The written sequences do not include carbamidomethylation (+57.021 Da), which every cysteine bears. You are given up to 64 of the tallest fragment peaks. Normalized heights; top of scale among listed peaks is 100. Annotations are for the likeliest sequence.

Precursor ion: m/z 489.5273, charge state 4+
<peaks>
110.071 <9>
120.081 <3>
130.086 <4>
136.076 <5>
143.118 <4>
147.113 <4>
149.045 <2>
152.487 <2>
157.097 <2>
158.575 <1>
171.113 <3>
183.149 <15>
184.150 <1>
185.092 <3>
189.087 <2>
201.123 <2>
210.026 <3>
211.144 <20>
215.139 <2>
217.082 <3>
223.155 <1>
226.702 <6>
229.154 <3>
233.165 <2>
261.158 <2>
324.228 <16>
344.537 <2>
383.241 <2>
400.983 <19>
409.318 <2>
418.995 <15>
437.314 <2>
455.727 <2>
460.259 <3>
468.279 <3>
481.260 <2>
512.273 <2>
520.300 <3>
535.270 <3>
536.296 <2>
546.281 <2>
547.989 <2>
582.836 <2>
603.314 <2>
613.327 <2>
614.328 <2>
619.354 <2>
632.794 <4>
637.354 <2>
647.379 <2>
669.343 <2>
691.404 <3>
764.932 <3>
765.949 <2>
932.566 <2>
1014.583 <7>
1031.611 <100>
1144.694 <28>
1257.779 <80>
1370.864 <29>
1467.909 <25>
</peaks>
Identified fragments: {"147.113": "y1 +K", "383.241": "y3 +HV", "520.300": "y4 +H", "932.566": "y8", "691.404": "y12^2+", "764.932": "y13^2+ +F", "547.989": "y14^3+ +L", "185.092": "b2 +PS", "455.727": "b8^2+", "512.273": "b9^2+ +I", "130.086": "y1-NH3", "229.154": "y2-NH3", "647.379": "y11-NH3^2+", "603.314": "b11-H2O^2+", "157.097": "a2", "110.071": "H immonium", "120.081": "F immonium"}
Peptide call: PSELFAQHIVTIVHHVK [0.90]
Theoretical neutral mass: 1954.0789 Da; Backbone bonds with an ion: 9 of 16; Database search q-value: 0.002; From protein: Thyroid hormone receptor-associated protein 3 (THRAP3, Q9Y2W1); Precursor neutral mass: 1954.080 Da; Peptide ends: one end was not made by the enzyme; Residues the ladder does not order: P1-S2, A6-H8, V10-V13, H15-V16

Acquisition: The origin of the sample is Homo sapiens. Experimental condition: material: cell lysate immunoprecipitate; genotype: USP20-Flag overexpression; treatment: control IgG pull-down. The enzyme used for digestion was trypsin. Note that the instrument was Orbitrap Exploris 480. Charge deconvolution was applied to those fragments whose charge was readable.